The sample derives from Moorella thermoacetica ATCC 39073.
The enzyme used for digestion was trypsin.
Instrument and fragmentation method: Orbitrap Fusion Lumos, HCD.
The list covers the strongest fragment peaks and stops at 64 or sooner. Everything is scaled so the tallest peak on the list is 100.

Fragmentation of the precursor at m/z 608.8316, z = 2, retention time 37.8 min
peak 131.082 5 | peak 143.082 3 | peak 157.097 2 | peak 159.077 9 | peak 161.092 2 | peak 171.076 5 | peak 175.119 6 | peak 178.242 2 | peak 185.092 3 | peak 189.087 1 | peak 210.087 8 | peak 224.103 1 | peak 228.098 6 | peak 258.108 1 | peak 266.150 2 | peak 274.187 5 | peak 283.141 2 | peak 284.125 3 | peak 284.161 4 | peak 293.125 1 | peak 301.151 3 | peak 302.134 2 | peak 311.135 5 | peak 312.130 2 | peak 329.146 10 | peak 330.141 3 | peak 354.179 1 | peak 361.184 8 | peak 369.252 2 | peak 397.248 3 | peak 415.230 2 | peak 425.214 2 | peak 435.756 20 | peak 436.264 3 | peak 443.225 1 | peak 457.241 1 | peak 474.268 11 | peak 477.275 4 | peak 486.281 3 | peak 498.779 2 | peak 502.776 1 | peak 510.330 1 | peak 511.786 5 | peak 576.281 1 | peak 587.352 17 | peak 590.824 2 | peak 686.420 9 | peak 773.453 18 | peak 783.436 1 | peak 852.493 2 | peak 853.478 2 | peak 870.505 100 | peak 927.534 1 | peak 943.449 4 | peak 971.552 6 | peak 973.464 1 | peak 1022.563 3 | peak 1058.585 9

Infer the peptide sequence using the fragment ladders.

In neutral form, the 2+ precursor at m/z 608.8316 has a mass of 1215.649 Da.

The y series is read from the C-terminus and starts from water plus a proton (19.018):
y1 175.119: +156.101 = R
y? 361.184: +186.065 = a gap consistent with W, or A + D, or E + G
y? 474.268: +113.084 = L/I
y? 587.352: +113.084 = L/I
y? 686.420: +99.068 = V
y? 773.453: +87.033 = S
y? 870.505: +97.052 = P
y? 971.552: +101.047 = T
y? 1058.585: +87.033 = S
Gap from the last y ion to MH+: 158.07 = a gap consistent with A + S, or G + T

These steps get as far as [158.07 Da]STPSVLL[186.065 Da]R, leaving the gaps open. I and L are not distinguished.

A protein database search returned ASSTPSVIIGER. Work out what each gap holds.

158.07: AS, 158.069 by calculation
186.065: GE, 186.064 by calculation
Peptide mass: 1215.646 Da (calculated).

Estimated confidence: confident
Fragment ions: y1 175.119, y3 361.184, y4 474.268, y5 587.352, y6 686.420, y7 773.453, y8 870.505, y8^2 435.756, y9 971.552, y9^2 486.281, y10 1058.585, b2 159.077, y4-17 457.241, y8-18 852.493, y8-17 853.478, y9-18^2 477.275, b3-18 228.098, b4-18 329.146, a2 131.082, internal PS-28 157.097, internal ST-28 161.092, internal ST-18 171.076, internal PS 185.092, internal ST 189.087, internal PSV-18 266.150, internal PSV 284.161, internal PSVI 397.248, internal PSVII 510.330